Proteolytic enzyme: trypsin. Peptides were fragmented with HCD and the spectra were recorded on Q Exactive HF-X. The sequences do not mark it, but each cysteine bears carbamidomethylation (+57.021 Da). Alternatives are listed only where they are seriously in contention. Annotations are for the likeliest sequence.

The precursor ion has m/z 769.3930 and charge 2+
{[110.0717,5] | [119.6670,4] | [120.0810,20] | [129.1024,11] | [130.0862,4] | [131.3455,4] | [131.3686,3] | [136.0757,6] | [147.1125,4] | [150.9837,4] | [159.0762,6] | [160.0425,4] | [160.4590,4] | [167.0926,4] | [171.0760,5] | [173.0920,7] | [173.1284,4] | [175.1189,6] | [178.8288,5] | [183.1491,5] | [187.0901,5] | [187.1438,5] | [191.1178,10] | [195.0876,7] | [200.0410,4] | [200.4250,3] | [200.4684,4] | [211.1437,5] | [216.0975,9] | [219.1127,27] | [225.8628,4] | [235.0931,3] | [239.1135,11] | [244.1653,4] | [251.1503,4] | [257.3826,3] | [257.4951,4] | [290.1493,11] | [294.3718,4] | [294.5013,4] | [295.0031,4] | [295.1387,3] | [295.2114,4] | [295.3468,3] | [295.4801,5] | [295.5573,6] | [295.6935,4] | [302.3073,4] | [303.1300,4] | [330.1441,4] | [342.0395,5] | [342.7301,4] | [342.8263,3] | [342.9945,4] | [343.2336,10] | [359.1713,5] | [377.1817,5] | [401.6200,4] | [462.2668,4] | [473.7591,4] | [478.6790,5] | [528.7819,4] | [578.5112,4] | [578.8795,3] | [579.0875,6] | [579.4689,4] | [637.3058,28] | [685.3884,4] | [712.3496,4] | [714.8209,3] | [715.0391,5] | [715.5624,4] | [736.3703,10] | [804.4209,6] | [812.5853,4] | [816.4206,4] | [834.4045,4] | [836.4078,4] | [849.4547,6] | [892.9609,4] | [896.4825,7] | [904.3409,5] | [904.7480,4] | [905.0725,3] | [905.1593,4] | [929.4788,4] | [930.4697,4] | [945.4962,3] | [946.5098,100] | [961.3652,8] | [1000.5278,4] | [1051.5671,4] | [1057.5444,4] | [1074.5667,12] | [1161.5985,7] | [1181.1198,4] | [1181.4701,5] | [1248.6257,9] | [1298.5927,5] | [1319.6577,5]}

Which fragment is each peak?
{"imm(F)": 120.08, "int. AS": 159.08, "y1": 175.12, "int. PL-CO": 183.15, "a2": 191.12, "int. PL": 211.14, "int. SQ": 216.10, "b2": 219.11, "b3": 290.15, "int. SSQ": 303.13, "b4-H2O": 359.17, "b4": 377.18, "y9^2+": 473.76, "y10-H2O^2+": 528.78, "y6": 637.31, "y7": 736.37, "y8": 849.45, "y9-NH3": 929.48, "y9": 946.51, "y10-NH3": 1057.54, "y10": 1074.57, "y11": 1161.60, "y12": 1248.63, "y13": 1319.66}

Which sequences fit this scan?
FAASSQPLVGGNSFR
Probability: 99%

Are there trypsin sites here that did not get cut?
There are none.